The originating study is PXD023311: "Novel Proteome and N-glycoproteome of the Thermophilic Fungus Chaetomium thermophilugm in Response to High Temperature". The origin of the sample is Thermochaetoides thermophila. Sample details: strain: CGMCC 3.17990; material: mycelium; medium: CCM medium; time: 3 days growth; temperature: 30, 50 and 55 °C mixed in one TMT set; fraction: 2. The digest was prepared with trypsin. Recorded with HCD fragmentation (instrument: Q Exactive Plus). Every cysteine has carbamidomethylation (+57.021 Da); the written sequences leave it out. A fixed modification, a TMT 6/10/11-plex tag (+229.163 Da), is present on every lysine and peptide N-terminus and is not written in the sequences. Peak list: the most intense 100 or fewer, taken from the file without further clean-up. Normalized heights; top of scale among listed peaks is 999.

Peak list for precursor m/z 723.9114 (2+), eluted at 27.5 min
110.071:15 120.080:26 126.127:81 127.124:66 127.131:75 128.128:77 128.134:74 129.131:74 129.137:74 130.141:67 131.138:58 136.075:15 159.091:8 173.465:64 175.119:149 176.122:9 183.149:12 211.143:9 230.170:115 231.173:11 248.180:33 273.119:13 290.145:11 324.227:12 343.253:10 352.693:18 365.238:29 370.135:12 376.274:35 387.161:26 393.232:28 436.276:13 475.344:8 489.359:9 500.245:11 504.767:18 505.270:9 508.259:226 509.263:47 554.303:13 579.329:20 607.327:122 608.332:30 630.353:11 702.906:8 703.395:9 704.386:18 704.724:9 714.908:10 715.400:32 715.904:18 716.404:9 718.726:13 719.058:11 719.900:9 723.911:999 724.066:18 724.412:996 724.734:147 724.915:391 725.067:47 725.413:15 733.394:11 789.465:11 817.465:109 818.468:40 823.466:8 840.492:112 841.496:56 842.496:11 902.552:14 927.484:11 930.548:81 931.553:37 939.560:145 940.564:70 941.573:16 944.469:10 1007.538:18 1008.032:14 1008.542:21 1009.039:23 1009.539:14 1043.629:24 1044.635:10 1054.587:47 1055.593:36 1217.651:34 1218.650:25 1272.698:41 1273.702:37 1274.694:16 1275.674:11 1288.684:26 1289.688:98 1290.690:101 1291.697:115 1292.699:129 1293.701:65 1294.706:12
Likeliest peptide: YDVPLLINDR
Confidence: almost certain
Modified residues: only the fixed ones
Calculated mass: 1445.8081 Da
Mass error: +0.1 ppm
Explained intensity: 79%
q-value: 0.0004
Taxon: Chaetomium thermophilum
Measured neutral mass: 1445.808 Da
Residues whose order the peaks leave open: none
Fragment assignments: 126.127 = reporter ion; 127.124 = reporter ion; 127.131 = reporter ion; 128.128 = reporter ion; 128.134 = reporter ion; 129.131 = reporter ion; 129.137 = reporter ion; 130.141 = reporter ion; 131.138 = reporter ion; 136.075 = imm(Y); 175.119 = y1; 176.122 = y1 isotope; 183.149 = int. PL-CO; 211.143 = int. PL; 230.170 = cleaved tag; 231.173 = cleaved tag isotope; 273.119 = y2-NH3; 290.145 = y2; 324.227 = int. PLL; 365.238 = a1; 387.161 = y3-NH3; 393.232 = b1; 500.245 = y4-NH3; 508.259 = b2; 509.263 = b2 isotope; 579.329 = a3; 607.327 = b3; 608.332 = b3 isotope; 630.353 = y5; 704.386 = b4; 714.908 = p-H2O++; 715.400 = p-NH3++; 715.904 = p-NH3++ isotope; 716.404 = p-NH3++ 2nd isotope; 723.911 = p++; 724.412 = p++ isotope; 724.915 = p++ 2nd isotope; 725.413 = p++ 3rd isotope; 789.465 = a5; 817.465 = b5; 818.468 = b5 isotope; 823.466 = y7-NH3; 840.492 = y7; 841.496 = y7 isotope; 842.496 = y7 2nd isotope; 902.552 = a6; 930.548 = b6; 931.553 = b6 isotope; 939.560 = y8; 940.564 = y8 isotope; 941.573 = y8 2nd isotope; 1043.629 = b7; 1044.635 = b7 isotope; 1054.587 = y9; 1055.593 = y9 isotope; 1272.698 = b9; 1273.702 = b9 isotope; 1274.694 = b9 2nd isotope